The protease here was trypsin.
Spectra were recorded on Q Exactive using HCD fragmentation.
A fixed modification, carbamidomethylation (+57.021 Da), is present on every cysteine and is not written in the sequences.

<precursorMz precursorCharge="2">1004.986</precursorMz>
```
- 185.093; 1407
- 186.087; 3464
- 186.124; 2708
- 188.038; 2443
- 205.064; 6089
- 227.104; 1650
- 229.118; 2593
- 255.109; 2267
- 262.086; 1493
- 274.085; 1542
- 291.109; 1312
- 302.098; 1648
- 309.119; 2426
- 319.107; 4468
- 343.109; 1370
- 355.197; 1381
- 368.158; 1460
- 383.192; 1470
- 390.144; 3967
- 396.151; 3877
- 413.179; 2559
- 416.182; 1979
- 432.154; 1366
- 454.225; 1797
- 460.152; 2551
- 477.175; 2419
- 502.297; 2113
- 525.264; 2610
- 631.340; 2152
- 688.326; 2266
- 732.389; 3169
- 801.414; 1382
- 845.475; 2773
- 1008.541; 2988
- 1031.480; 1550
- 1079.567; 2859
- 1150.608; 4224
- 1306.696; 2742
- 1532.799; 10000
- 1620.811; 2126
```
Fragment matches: 502.297 is y5, 631.340 is y6 +E, 732.389 is y7 +T, 845.475 is y8 +L, 1008.541 is y9 +Y, 1079.567 is y10 +A, 1150.608 is y11 +A, 1306.696 is y13 +GV, 1532.799 is y15 +PE, 205.064 is b2 +GM(ox), 319.107 is b3 +N, 390.144 is b4 +A, 477.175 is b5 +S, 801.414 is y16-H2O 2+, 255.109 is b3-CH4SO, 413.179 is b5-CH4SO, 460.152 is b5-NH3, 291.109 is a3, 185.093 is internal SP, 186.087 is internal NA, 186.124 is internal GK, 227.104 is internal PE, 262.086 is internal M(ox)N, 383.192 is internal PEGV, 525.264 is internal PEGVAA
Best match: GM(ox)NASPEGVAAYLTENAGKL
Confidence: secure, 99%
Alternative assignments: none found
Mods: oxidation on M2; Elemental formula: C85H137N23O31S; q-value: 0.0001; Measured neutral mass: 2007.957 Da